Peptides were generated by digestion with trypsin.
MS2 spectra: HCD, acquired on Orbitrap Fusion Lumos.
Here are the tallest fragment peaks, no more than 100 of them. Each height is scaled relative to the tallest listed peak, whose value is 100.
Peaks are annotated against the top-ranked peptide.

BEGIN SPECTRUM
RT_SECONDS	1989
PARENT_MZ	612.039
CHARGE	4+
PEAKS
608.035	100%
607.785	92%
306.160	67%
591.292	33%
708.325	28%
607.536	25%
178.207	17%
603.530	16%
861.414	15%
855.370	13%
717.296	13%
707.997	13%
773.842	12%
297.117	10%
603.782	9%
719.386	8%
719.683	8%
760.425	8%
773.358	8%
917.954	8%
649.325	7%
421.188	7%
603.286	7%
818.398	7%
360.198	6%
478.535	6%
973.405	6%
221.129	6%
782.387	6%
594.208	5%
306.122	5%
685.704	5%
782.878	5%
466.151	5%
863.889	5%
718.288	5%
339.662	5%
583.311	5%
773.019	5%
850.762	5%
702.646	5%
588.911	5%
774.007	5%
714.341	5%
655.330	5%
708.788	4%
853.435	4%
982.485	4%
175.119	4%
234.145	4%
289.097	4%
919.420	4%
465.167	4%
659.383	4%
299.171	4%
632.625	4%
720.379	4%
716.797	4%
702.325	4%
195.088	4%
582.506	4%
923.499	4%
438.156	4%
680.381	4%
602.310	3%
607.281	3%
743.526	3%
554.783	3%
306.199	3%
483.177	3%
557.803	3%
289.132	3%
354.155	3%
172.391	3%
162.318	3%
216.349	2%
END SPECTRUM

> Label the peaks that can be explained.
y1 +R at 175.119, y2 +M at 306.160, y3 +D at 421.188, y5 +GI at 591.292, y6 +K at 719.386, y6^2 at 360.198, y12^2 at 782.387, y14^2 +SA at 861.414, y15^2 +I at 917.954, y18^3 +GHQ at 719.683, y19^3 +C[+57.0215] at 773.019, b2 +QC[+57.0215] at 289.097, b4 +GH at 483.177, b5^2 +Q at 306.122, b14^2 at 863.889, y2-NH3 at 289.132, b4-H2O at 465.167, b4-NH3 at 466.151, b5-NH3 at 594.208, b5-H2O^2 at 297.117, b6-NH3^2 at 354.155, b12-H2O^2 at 716.797, b12-NH3^2 at 717.296, b13-NH3^2 at 773.842, b14-NH3^2 at 855.370, b15-NH3^2 at 919.420, precursor-H2O^4 at 607.536, precursor-NH3^4 at 607.785, internal-GH at 195.088, precursor-NH3^4 13C at 608.035, y19^3 13C at 773.358

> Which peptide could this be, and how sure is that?
QC[+57.0215]GHQISAC[+57.0215]HRDIYKGIDMR [very high, 99%]